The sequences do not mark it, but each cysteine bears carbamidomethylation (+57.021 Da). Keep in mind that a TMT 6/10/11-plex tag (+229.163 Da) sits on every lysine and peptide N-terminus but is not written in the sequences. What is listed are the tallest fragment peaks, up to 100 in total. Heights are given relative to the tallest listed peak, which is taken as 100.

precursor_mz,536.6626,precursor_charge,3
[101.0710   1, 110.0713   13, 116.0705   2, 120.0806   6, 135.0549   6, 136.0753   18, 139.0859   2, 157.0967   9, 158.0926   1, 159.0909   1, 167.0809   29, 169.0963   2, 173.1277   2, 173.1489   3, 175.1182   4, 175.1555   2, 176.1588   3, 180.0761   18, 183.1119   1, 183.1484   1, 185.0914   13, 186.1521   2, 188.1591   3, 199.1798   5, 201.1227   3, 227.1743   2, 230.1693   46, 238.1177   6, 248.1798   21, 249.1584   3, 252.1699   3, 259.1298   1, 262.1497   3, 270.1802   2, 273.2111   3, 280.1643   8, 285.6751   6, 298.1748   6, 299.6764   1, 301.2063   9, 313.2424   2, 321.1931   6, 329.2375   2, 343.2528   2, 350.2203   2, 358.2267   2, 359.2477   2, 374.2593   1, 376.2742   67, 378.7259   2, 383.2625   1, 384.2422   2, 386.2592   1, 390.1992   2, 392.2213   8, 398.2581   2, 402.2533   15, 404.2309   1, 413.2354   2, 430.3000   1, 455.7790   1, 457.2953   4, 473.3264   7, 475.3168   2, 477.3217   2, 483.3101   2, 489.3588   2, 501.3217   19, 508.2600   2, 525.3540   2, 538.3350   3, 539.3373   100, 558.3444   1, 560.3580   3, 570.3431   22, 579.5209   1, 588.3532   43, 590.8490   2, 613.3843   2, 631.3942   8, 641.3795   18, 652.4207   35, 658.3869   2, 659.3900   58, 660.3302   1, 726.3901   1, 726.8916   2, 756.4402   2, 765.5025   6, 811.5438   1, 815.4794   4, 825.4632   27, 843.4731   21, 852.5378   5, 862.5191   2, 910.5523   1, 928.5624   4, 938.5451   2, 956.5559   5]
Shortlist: {"ATVSAPSLLYK": "firm, 99%"}
Monoisotopic mass: 1606.9700 Da
Precursor mass error: -2.5 ppm
Protein: Activating signal cointegrator 1 complex subunit 1 (Ascc1, Q9D8Z1)
Location: 60-70
Neutral mass: 1606.966 Da
Residues the ladder does not order: none
Assigned peaks: 539.3373 = y2; 376.2742 = y1; 659.3900 = b5; 230.1693 = intact tag; 588.3532 = b4; 652.4207 = y3; 167.0809 = PS-H2O internal; 825.4632 = b7-H2O; 570.3431 = b4-H2O; 843.4731 = b7; 501.3217 = b3; 136.0753 = imm(Y); 641.3795 = b5-H2O; 402.2533 = b2; 185.0914 = PS internal; 157.0967 = PS-CO internal; 301.2063 = b1; 631.3942 = a5; 280.1643 = PSL-H2O internal; 473.3264 = a3; 765.5025 = y4; 298.1748 = PSL internal; 852.5378 = y5; 956.5559 = b8; 199.1798 = LL-CO internal; 815.4794 = a7; 928.5624 = a8; 560.3580 = a4; 201.1227 = TV internal; 273.2111 = a1; 483.3101 = b3-H2O; 173.1277 = TV-CO internal; 938.5451 = b8-H2O; 756.4402 = b6; 227.1743 = LL internal; 359.2477 = y1-NH3; 169.0963 = AP internal; 384.2422 = b2-H2O; 374.2593 = a2; 183.1119 = TV-H2O internal

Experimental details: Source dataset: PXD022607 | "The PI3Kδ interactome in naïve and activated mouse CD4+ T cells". The sample originates from Mus musculus. The sample: material: CD4+ T cell blasts; extract: streptavidin affinity purification; mixed: p110δ-AviTag vs control pull-down, unstimulated vs TCR-stimulated. The protease here was trypsin. Acquisition: HCD on Q Exactive Plus.